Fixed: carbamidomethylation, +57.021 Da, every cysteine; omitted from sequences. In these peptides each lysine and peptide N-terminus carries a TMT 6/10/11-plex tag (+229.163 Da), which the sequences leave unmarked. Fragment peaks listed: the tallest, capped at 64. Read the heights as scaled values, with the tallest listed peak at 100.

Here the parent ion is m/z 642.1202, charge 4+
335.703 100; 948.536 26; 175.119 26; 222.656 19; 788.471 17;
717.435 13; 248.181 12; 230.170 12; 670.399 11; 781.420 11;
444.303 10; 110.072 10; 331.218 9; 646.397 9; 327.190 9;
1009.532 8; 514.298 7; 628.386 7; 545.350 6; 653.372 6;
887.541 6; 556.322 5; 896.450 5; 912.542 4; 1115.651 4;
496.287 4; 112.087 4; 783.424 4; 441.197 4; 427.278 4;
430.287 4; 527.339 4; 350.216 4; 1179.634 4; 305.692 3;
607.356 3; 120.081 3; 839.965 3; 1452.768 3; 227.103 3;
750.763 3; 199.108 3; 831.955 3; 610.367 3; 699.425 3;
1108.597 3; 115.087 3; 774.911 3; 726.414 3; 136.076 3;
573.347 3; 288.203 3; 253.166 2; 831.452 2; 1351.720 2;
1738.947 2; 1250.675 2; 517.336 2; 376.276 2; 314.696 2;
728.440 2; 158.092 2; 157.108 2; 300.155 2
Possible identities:
1. TLTTAAVLDALRPVEDPELRR [0.99]
Calculated monoisotopic mass: 2564.4489 Da; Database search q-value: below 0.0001; Protein match: Iron-sulfur cluster carrier protein (Synpcc7942_1105, Q31P84); Precursor neutral mass: 2564.452 Da; Residues whose order the peaks leave open: A10-R12, P13-D16, L19-R20
What each peak is: 112.087 is immonium R-NH3, 157.108 is y1-H2O, 158.092 is y1-NH3, 175.119 is y1, 199.108 is internal PE-CO, 222.656 is y3++, 227.103 is internal PE, 230.170 is intact tag, 300.155 is internal LDA, 327.190 is y5-NH3++, 331.218 is b1, 335.703 is y5++, 427.278 is y3-NH3, 441.197 is internal PVED, 444.303 is b2, 496.287 is internal PELR, 527.339 is b3-H2O, 545.350 is b3, 556.322 is y4-NH3, 573.347 is y4, 628.386 is b4-H2O, 646.397 is b4, 653.372 is y5-NH3, 670.399 is y5, 699.425 is b5-H2O, 717.435 is b5, 728.440 is b12++, 774.911 is y13-NH3++, 783.424 is y13++, 788.471 is b6, 831.452 is y14-NH3++, 831.955 is y14-NH3++ iso1, 839.965 is y14++, 887.541 is b7, 948.536 is b16++, 1115.651 is b9

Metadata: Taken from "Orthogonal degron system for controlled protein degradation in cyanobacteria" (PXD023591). The origin of the sample is Synechococcus elongatus PCC 7942 = FACHB-805. Recorded for this sample: strain: PCC 7942; method: TMT labelling, nanoLC-MS/MS Q Exactive HF-X, HCD DDA; mixed conditions: uninduced, 2 h induced, 4 h induced degron system (3 replicates each). The digestion used trypsin.